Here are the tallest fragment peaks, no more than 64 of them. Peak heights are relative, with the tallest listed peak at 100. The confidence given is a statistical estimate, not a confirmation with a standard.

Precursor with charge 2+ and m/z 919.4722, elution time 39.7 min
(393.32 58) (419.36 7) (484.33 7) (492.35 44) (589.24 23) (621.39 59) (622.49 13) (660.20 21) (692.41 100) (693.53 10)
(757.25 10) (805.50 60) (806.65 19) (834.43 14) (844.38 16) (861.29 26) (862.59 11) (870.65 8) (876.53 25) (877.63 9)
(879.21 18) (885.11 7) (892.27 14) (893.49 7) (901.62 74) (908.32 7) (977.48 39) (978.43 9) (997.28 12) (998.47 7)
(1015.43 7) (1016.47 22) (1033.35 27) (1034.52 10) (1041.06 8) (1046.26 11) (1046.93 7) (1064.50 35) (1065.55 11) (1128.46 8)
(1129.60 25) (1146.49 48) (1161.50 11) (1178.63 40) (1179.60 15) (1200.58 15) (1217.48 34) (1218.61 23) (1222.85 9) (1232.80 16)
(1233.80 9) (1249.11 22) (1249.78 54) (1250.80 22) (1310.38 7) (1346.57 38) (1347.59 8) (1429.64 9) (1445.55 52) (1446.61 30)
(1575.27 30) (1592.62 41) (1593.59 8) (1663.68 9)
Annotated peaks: 393.32 = y3 | 492.35 = y4 | 621.39 = y5 | 692.41 = y6 | 805.50 = y7 | 876.53 = y8 | 977.48 = y9 | 1064.50 = y10 | 1178.63 = y11 | 1249.78 = y12 | 834.43 = y15++ | 589.24 = b5 | 660.20 = b6 | 861.29 = b8 | 1033.35 = b10 | 1146.49 = b11 | 1217.48 = b12 | 1346.57 = b13 | 1445.55 = b14 | 1592.62 = b15 | 1663.68 = b16 | 1161.50 = y11-NH3 | 757.25 = b7-NH3 | 844.38 = b8-NH3 | 1015.43 = b10-H2O | 1016.47 = b10-NH3 | 1128.46 = b11-H2O | 1129.60 = b11-NH3 | 1200.58 = b12-NH3 | 622.49 = y5 13C | 693.53 = y6 13C | 806.65 = y7 13C | 877.63 = y8 13C | 978.43 = y9 13C | 1034.52 = b10 13C | 1065.55 = y10 13C | 1179.60 = y11 13C | 1218.61 = b12 13C | 1250.80 = y12 13C | 1347.59 = b13 13C | 1446.61 = b14 13C | 1593.59 = b15 13C
Proposed peptides: {"AVC(pam)MIANSTAIAEVFAR": 0.70}
Neutral mass: 1836.930 Da

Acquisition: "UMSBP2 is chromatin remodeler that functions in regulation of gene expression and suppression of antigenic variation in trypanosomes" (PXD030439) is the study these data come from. The sample material stems from Trypanosoma brucei. Sample details: material: cell lysate; treatment: affinity pull-down with TbUMSBP2 bait; extract: high-salt eluate, SDS-PAGE gel band, tryptic digest. Protease: trypsin. Acquired on LTQ Orbitrap with CID. The fragment scans are low resolution (about ±0.5 m/z).